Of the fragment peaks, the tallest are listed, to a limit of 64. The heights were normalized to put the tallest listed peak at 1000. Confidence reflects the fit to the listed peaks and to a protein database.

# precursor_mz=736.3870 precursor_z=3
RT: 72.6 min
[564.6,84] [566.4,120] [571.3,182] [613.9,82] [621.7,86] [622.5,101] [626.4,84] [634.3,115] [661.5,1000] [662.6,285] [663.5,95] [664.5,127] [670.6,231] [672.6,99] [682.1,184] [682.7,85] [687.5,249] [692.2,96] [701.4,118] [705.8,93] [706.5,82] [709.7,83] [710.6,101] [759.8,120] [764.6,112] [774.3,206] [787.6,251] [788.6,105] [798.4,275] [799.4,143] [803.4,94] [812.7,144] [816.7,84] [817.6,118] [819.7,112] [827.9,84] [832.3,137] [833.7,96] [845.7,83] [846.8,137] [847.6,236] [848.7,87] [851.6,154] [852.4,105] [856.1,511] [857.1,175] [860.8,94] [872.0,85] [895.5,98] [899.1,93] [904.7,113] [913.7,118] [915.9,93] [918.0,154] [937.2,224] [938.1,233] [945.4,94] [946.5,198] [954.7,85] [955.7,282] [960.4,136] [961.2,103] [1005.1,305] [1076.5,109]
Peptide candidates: {"YGLYHSLLEWFHPLYLR": "99%"}
Elemental formula: C110H151N25O24
Theoretical neutral mass: 2206.1364 Da
Precursor error: +1.3 ppm
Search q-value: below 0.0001
Observed mass: 2206.139 Da
What each peak is: 566.4 [y8++]; 634.3 [b5]; 661.5 [y5]; 662.6 [y5 13C]; 687.5 [y10++]; 787.6 [y12++]; 798.4 [y6]; 799.4 [y6 13C]; 856.1 [y13++]; 945.4 [y7]; 960.4 [b15++]; 1076.5 [b9]

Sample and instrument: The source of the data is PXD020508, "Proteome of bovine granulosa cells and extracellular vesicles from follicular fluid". Biological source: Bos taurus. Conditions of this sample: material: granulosa cells; setting: small antral follicles 3-6 mm; extract: SDS-PAGE 10 bands, in-gel trypsin digest. The proteins were cleaved with trypsin. The experiment used LTQ Orbitrap Velos as its mass spectrometer. The fragment scans are low resolution (about ±0.5 m/z).